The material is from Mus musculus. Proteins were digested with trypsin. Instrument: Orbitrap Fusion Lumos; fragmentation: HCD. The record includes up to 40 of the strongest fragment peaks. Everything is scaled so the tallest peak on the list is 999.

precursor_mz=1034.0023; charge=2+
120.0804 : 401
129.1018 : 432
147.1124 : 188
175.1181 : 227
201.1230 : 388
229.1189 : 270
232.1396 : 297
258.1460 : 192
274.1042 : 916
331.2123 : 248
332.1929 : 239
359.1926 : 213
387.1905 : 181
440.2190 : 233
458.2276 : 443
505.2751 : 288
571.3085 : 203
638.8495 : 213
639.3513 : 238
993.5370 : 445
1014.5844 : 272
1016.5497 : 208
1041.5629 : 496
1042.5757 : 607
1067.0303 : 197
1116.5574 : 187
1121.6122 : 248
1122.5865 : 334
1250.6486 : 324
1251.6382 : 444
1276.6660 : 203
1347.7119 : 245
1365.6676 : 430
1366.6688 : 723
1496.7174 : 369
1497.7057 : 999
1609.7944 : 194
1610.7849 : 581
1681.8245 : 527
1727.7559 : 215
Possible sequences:
- TGDIALMDEQGFC(+57.02)K(+57.02)IVGR 0.70
Peak identities:
120.0804 : 401 "imm(F)"
129.1018 : 432 "none"
147.1124 : 188 "none"
175.1181 : 227 "y1"
201.1230 : 388 "none"
229.1189 : 270 "none"
232.1396 : 297 "y2"
258.1460 : 192 "none"
274.1042 : 916 "b3"
331.2123 : 248 "y3"
332.1929 : 239 "none"
359.1926 : 213 "a4"
387.1905 : 181 "b4"
440.2190 : 233 "b5-H2O"
458.2276 : 443 "b5"
505.2751 : 288 "none"
571.3085 : 203 "b6"
638.8495 : 213 "none"
639.3513 : 238 "none"
993.5370 : 445 "y8"
1014.5844 : 272 "none"
1016.5497 : 208 "none"
1041.5629 : 496 "none"
1042.5757 : 607 "none"
1067.0303 : 197 "none"
1116.5574 : 187 "none"
1121.6122 : 248 "y9"
1122.5865 : 334 "none"
1250.6486 : 324 "y10"
1251.6382 : 444 "none"
1276.6660 : 203 "none"
1347.7119 : 245 "none"
1365.6676 : 430 "y11"
1366.6688 : 723 "none"
1496.7174 : 369 "y12"
1497.7057 : 999 "none"
1609.7944 : 194 "y13"
1610.7849 : 581 "none"
1681.8245 : 527 "none"
1727.7559 : 215 "none"